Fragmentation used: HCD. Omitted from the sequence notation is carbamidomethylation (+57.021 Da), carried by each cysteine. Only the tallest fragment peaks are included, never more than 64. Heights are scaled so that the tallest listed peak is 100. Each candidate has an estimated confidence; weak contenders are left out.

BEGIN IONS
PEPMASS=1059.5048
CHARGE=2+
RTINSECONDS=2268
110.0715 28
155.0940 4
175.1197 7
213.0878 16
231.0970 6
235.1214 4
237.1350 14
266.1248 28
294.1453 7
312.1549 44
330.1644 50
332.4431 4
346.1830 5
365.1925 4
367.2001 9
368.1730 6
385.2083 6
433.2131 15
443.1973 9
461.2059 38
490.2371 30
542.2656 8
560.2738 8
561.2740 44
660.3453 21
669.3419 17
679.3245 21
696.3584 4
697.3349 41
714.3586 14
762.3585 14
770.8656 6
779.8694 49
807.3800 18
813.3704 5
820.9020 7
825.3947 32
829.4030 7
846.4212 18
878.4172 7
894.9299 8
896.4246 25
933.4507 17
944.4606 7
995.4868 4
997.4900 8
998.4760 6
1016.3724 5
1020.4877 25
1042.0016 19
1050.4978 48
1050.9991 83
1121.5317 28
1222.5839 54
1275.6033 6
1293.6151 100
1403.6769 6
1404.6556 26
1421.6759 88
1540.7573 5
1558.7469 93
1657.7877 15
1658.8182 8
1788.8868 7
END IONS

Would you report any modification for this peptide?
No.

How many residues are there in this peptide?
20 amino acid residues.

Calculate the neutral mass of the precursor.
Using (m/z − 1.00728) × 2, the mass is 2116.995 Da.

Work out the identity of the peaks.
110.0715 H immonium, 175.1197 y1, 213.0878 b2-H2O, 231.0970 b2, 237.1350 internal-VH, 266.1248 internal-HQ, 312.1549 b3-H2O, 330.1644 b3, 346.1830 y3, 365.1925 internal-VHQ, 368.1730 internal-MVH, 433.2131 y4, 443.1973 b4-H2O, 461.2059 b4, 490.2371 y5, 542.2656 b5-H2O, 560.2738 b5, 561.2740 y6, 660.3453 y7, 669.3419 a6, 679.3245 b6-H2O, 697.3349 b6, 770.8656 b14-NH3^2, 779.8694 y15^2, 807.3800 b7-H2O, 820.9020 y16-NH3^2, 825.3947 b7, 829.4030 y16^2, 846.4212 y8, 878.4172 b8-H2O, 894.9299 y17^2, 896.4246 b8, 933.4507 y9, 944.4606 y18^2, 997.4900 b9, 1020.4877 y10, 1050.4978 parent-H2O^2, 1050.9991 parent-NH3^2, 1121.5317 y11, 1222.5839 y12, 1275.6033 y13-H2O, 1293.6151 y13, 1403.6769 y14-H2O, 1404.6556 y14-NH3, 1421.6759 y14, 1558.7469 y15, 1657.7877 y16

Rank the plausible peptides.
ETVMVHQATTSSWVAGSGNR
ID confidence: 0.99